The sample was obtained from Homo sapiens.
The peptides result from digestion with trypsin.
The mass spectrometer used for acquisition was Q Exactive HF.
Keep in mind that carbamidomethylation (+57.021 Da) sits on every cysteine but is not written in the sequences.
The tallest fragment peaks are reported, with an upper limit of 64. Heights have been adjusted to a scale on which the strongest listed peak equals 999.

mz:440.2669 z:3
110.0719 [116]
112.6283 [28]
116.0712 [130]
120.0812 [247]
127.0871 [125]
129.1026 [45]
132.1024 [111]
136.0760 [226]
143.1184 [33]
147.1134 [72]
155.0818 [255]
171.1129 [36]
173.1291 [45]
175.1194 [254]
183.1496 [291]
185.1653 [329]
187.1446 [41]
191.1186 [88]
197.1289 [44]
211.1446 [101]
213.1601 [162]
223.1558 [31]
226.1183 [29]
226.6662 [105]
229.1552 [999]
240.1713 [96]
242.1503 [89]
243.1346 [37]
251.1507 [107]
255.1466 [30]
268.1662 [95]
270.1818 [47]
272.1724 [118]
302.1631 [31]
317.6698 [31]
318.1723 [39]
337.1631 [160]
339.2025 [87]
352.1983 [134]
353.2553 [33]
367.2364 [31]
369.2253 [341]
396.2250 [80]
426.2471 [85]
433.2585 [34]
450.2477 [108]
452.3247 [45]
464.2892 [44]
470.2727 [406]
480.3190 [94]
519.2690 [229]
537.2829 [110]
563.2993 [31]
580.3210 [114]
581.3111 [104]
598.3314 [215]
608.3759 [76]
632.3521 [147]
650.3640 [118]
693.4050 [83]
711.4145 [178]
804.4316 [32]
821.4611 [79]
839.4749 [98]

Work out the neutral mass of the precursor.
Mass (neutral) 1317.779 Da, computed as (m/z − 1.00728) × 3.

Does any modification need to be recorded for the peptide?
No.

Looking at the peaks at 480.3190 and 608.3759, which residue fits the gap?
Gap: 128.0569 | Match: glutamine (Q) | Residue mass: 128.0586

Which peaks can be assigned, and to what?
470.2727: y4
369.2253: y3
185.1653: a2
175.1194: y1
598.3314: y5
711.4145: y6
213.1601: b2
352.1983: y3-17
272.1724: y2
580.3210: y5-18
581.3111: y5-17
839.4749: y7
268.1662: int(LGP)
480.3190: b5
339.2025: int(PIQ)
693.4050: y6-18
396.2250: int(GPIQ)
821.4611: y7-18
608.3759: b6
270.1818: b3
452.3247: a5
367.2364: b4
255.1466: y2-17

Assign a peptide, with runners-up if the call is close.
VLGPIQLQTPPR, 0.99

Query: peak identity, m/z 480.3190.
The ion observed at m/z 480.3190 is b5. It represents the first 5 residues (VLGPI), charge 1+.

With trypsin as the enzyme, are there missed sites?
The peptide contains none.

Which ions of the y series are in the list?
y1, y2, y3, y4, y5, y6 and y7.